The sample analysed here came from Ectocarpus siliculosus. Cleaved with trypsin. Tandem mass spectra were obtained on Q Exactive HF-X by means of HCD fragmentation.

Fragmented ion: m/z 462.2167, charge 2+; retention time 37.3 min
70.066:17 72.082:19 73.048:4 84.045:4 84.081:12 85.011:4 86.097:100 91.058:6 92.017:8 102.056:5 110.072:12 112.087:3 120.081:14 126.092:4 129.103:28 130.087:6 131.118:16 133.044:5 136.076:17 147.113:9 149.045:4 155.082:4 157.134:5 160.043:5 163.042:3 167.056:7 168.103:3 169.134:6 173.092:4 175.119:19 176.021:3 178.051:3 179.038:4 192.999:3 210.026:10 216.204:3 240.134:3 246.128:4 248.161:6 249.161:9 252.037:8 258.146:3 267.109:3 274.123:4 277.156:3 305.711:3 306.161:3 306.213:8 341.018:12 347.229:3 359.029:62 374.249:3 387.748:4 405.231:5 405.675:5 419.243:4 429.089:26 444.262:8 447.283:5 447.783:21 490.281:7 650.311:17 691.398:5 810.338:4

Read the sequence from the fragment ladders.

For the precursor at m/z 462.2167 in charge state 2+, the neutral mass is 922.419 Da.

y ladder, starting at 19.018 for water plus a proton, read from the C-terminus:
y1 175.119: +156.101 = R
y2 306.161: +131.042 = M
y3 419.243: +113.082 = L/I
y4 490.281: +71.038 = A
y5 650.311: +160.030 = C(+57.02)
y6 810.338: +160.027 = C(+57.02)
Subtract the last y ion from the whole peptide (MH+): 113.09 = L/I

The peptide in the match is LC(cam)C(cam)ALMR, at 922.419 Da by calculation. The masses do not tell L from I, so that choice is not read from the ladders.

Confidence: 99%
Fragment annotation:
175.119 y1
306.161 y2
419.243 y3
490.281 y4
650.311 y5
810.338 y6
405.675 y6²⁺
274.123 b2
246.128 a2
86.097 Imm-L/I
112.087 Imm-R-NH3
133.044 Imm-C(cam)